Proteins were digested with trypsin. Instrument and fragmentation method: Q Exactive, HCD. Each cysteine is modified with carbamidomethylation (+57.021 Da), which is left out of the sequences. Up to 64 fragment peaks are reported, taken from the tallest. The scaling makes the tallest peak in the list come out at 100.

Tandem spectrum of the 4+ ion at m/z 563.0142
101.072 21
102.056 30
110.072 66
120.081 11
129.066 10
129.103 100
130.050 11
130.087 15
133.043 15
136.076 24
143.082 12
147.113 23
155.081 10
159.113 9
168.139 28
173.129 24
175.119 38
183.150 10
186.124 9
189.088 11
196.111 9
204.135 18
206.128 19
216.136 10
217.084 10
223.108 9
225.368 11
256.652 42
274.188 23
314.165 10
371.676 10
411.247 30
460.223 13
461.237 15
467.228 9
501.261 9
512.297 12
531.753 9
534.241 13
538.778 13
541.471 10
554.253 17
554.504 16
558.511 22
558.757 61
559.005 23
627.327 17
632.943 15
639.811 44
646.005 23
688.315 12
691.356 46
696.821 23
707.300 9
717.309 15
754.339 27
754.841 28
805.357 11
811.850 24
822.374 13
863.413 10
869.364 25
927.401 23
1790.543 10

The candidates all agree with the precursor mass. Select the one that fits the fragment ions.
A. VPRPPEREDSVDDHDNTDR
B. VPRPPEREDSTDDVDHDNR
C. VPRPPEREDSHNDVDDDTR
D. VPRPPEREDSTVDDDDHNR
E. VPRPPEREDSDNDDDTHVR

Result: E, VPRPPEREDSDNDDDTHVR. b and y ions matched to peaks: 4 for A, 4 for B, 4 for C, 4 for D and 17 for E.

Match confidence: 99%
Assigned peaks: {"175.119": "y1", "274.188": "y2", "411.247": "y3", "206.128": "y3 2+", "512.297": "y4", "256.652": "y4 2+", "627.327": "y5", "314.165": "y5 2+", "371.676": "y6 2+", "632.943": "y16 3+", "717.309": "y18 3+", "538.778": "b9 2+", "639.811": "b11 2+", "696.821": "b12 2+", "754.339": "b13 2+", "811.850": "b14 2+", "869.364": "b15 2+", "688.315": "b12-NH3 2+", "558.511": "precursor-H2O 4+", "558.757": "precursor-NH3 4+", "189.088": "internal DT-CO", "217.084": "internal DT", "102.056": "imm. E", "110.072": "imm. H", "559.005": "precursor-NH3 4+ isotope", "754.841": "b13 2+ isotope"}